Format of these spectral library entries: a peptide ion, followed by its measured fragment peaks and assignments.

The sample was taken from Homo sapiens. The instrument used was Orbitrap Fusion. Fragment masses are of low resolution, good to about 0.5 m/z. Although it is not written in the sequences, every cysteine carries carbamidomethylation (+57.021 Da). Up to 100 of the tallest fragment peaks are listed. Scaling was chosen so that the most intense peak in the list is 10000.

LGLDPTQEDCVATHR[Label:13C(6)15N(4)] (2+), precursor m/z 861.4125
155.1 | 428
164.0 | 1017
167.1 | 382 y1-18
171.1 | 825 b2
185.1 | 1237 y1
186.1 | 603
197.1 | 405
199.1 | 462
201.2 | 594
209.2 | 395
225.1 | 432
229.1 | 511
235.1 | 398
243.1 | 414
245.0 | 392
257.2 | 470
258.1 | 439
264.1 | 554
286.1 | 522
296.1 | 426
302.2 | 580
303.1 | 446
309.2 | 432
322.2 | 590 y2
327.2 | 456
331.2 | 484
344.1 | 540
381.2 | 424 b4-18
399.2 | 852 b4
413.2 | 449
415.2 | 552
423.2 | 636 y3
431.2 | 534
484.3 | 476
493.2 | 624
494.3 | 801 y4
496.2 | 423 b5
541.9 | 3144
542.9 | 499
561.3 | 398
563.4 | 556
571.2 | 507
579.4 | 578 b6-18
593.3 | 845 y5
594.3 | 700
601.4 | 500
610.4 | 894
611.2 | 1180
612.2 | 413
613.7 | 640 y10^2+
621.2 | 874
622.4 | 565
639.3 | 1208
640.3 | 668
649.4 | 997
653.5 | 715
654.3 | 519
660.3 | 698
661.2 | 458
662.4 | 2769 y11^2+
689.4 | 478
707.4 | 434 b7-18
710.9 | 376
715.5 | 543
720.1 | 528
733.5 | 2889
746.5 | 537
753.4 | 1076 y6
759.7 | 512
760.5 | 527
789.4 | 483
802.4 | 413
803.6 | 393
843.5 | 522
852.2 | 390
853.0 | 406
868.4 | 1063 y7
985.5 | 1718
986.5 | 1123
995.1 | 395
997.4 | 1190 y8
998.4 | 616 y8 13C
1064.5 | 626
1081.7 | 498
1082.5 | 10000
1083.5 | 6745
1084.5 | 1993
1108.5 | 393 y9-17
1125.4 | 1056 y9
1126.4 | 441 y9 13C
1219.6 | 589
1220.6 | 747
1226.5 | 752 y10
1227.6 | 480 y10 13C
1305.6 | 398 y11-18
1306.6 | 694 y11-17
1307.6 | 442 y11-17 13C
1323.6 | 2514 y11
1324.5 | 1494 y11 13C
1438.5 | 383 y12
Match confidence: secure

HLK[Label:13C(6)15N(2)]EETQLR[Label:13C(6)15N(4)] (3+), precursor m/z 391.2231
110.1 | 2111 Imm-H
111.1 | 153
119.1 | 121
120.1 | 266
121.0 | 101
122.1 | 218
129.1 | 175
130.1 | 174
136.1 | 116
137.1 | 867
138.0 | 122
149.0 | 10000
159.1 | 118
167.0 | 1407 y1-18
178.0 | 116
185.1 | 947 y1
195.1 | 138
197.1 | 131
201.1 | 151
204.3 | 124
212.4 | 363
213.2 | 151
223.1 | 654 a2
224.2 | 224
225.0 | 177
230.1 | 214
235.4 | 162
241.0 | 147
244.8 | 262
248.1 | 117
249.4 | 258
250.1 | 128
251.1 | 724 b2
252.1 | 164
258.6 | 233 b4^2+
269.3 | 314
279.2 | 311
280.1 | 162
286.3 | 160
291.4 | 108
298.2 | 446 y2
300.3 | 103
309.2 | 109
313.2 | 109
322.2 | 119
323.3 | 110
351.3 | 105
359.4 | 103
369.3 | 104
379.2 | 155
408.2 | 182
409.3 | 470 y3-17
426.3 | 442 y3
435.2 | 246
450.2 | 132
480.3 | 141
498.3 | 178
506.3 | 109
527.3 | 510 y4
538.2 | 127
638.3 | 172
656.3 | 186
767.3 | 135
768.4 | 106
785.4 | 287 y6
786.4 | 104 y6 13C
Match confidence: secure

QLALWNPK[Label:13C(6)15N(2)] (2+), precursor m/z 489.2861
101.1 | 964 a1
104.1 | 731
110.1 | 999
116.1 | 447
120.1 | 1619
129.1 | 1324
130.1 | 771
136.1 | 1526
137.1 | 2426 y1-18
141.0 | 756
155.1 | 2220 y1
157.1 | 1714
159.1 | 2458 Imm-W
169.1 | 1863
173.1 | 404
183.1 | 2097
184.2 | 476
185.2 | 2993
187.1 | 732
196.2 | 4314
197.1 | 5127
198.1 | 618
199.1 | 378
201.1 | 502
211.1 | 1164
214.1 | 3586 a2
215.1 | 742
217.1 | 771
224.2 | 1790 b2-18
225.1 | 903
233.1 | 433
234.1 | 2227 y2-18
242.0 | 951 b2
251.1 | 1127
252.2 | 10000 y2
253.1 | 643
254.1 | 505
268.1 | 555
272.2 | 509
282.1 | 381
284.1 | 1030
285.2 | 546
295.2 | 1835 b3-18
296.1 | 1078
298.2 | 390
300.2 | 604
301.2 | 1407
302.2 | 439
304.2 | 543
310.2 | 489
313.2 | 446 b3
321.2 | 628
333.3 | 501
341.2 | 1235
349.2 | 1589 y3-17
366.2 | 2452 y3
367.1 | 398 y3 13C
371.1 | 798
377.3 | 588
380.2 | 676
381.2 | 515
383.2 | 767
408.3 | 1709 b4-18
409.2 | 766
414.2 | 422
431.3 | 415
433.2 | 484
456.2 | 603
457.4 | 441
480.3 | 1979 prec-18^2+
481.0 | 981
482.3 | 811
485.2 | 904
518.2 | 652
535.3 | 616 y4-17
550.4 | 486
551.3 | 668
552.2 | 3999 y4
553.3 | 1175 y4 13C
555.3 | 1855
556.3 | 1148
566.3 | 458
581.3 | 403
594.4 | 426
595.3 | 578 b5-17
597.3 | 469
598.2 | 627
664.3 | 382
665.4 | 2092 y5
666.3 | 793 y5 13C
668.4 | 1160
669.4 | 1998
708.3 | 1185 b6-18
709.3 | 801
732.3 | 701
736.4 | 3384 y6
737.4 | 1467 y6 13C
765.4 | 1484
766.3 | 467
768.4 | 797
Match confidence: secure

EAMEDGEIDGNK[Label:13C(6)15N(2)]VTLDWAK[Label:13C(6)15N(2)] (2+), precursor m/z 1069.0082
159.0 | 4875 Imm-W
173.0 | 3436 a2
183.0 | 2430 b2-18
187.1 | 2527
201.0 | 8671 b2
226.2 | 5718 y2
227.0 | 1577
233.1 | 1728
244.0 | 3457
261.1 | 6135
283.2 | 1558
302.0 | 3829
314.1 | 4871 b3-18
330.1 | 1961
332.2 | 3721 b3
339.1 | 2071
354.2 | 4749
357.1 | 5816
376.1 | 3461
395.1 | 1526 y3-17
412.2 | 10000 y3
413.1 | 4047
415.2 | 1766
428.2 | 1762
431.1 | 1982
438.2 | 2525
443.1 | 2299 b4-18
456.2 | 4658
461.2 | 2018 b4
467.3 | 6131
504.2 | 2118
527.2 | 6276 y4
528.2 | 1718 y4 13C
558.2 | 2764 b5-18
559.2 | 1589
575.2 | 2153
576.2 | 1610
585.2 | 2597
586.2 | 2341
587.3 | 1986
597.3 | 1587
603.2 | 4453
614.3 | 8428
615.2 | 3293
633.1 | 1664 b6
640.3 | 3426 y5
671.3 | 1856
688.4 | 3202 y12^2+
698.4 | 1604
699.4 | 2749
713.4 | 1587
716.3 | 3461
736.4 | 2652
741.3 | 9150 y6
742.3 | 5315 y6 13C
744.2 | 3009 b7-18
762.2 | 3045 b7
763.2 | 2156
770.4 | 1631
781.6 | 5702 y14^2+
787.4 | 2817
826.4 | 1524
838.7 | 1724
839.5 | 2902
840.4 | 3840 y7
841.4 | 2620 y7 13C
894.5 | 2251 y16-18^2+
903.6 | 2857 y16^2+
904.4 | 1618
922.6 | 1561
969.1 | 4161 y17^2+
976.5 | 2563 y8
1037.6 | 1592
1051.5 | 5418
1052.5 | 2779
1060.2 | 7696 prec-18^2+
1061.0 | 4275
1090.6 | 1733 y9
1147.5 | 9127 y10
1148.6 | 5816 y10 13C
1149.5 | 1790
1151.5 | 1759
1245.6 | 1584 y11-17
1262.5 | 9119 y11
1263.5 | 7570 y11 13C
1264.6 | 2124
1375.7 | 5888 y12
1376.6 | 4021 y12 13C
1377.7 | 1786
1396.5 | 1877 b13
1397.5 | 1635 b13 13C
1404.6 | 1521
1485.6 | 3297
1486.6 | 2012
1561.7 | 4214 y14
1562.7 | 2808 y14 13C
1563.7 | 1731
1676.7 | 2466 y15
1677.7 | 1982 y15 13C
1726.6 | 1623
Match confidence: secure

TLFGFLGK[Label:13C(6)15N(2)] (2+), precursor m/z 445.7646
101.1 | 1071
120.2 | 3503 Imm-F
121.1 | 239
126.1 | 131
137.1 | 781 y1-18
142.2 | 363
143.1 | 562
155.1 | 458 y1
169.1 | 183
177.1 | 240
187.1 | 10000 a2
188.0 | 1016
194.2 | 510 y2-18
205.1 | 880
211.1 | 120
212.1 | 2239 y2
215.1 | 1042 b2
216.1 | 109
233.1 | 393
261.1 | 197
262.1 | 140
273.1 | 168
307.1 | 525 y3-18
318.1 | 288
324.2 | 156
325.2 | 1595 y3
326.2 | 175
352.1 | 1920
353.0 | 331
358.9 | 144
375.1 | 169
381.1 | 137
409.1 | 108
420.2 | 120
437.2 | 443
465.2 | 140
472.3 | 507 y4
494.2 | 242
522.2 | 100
529.3 | 1196 y5
530.2 | 231 y5 13C
676.4 | 2115 y6
677.3 | 665 y6 13C
789.4 | 104
Match confidence: secure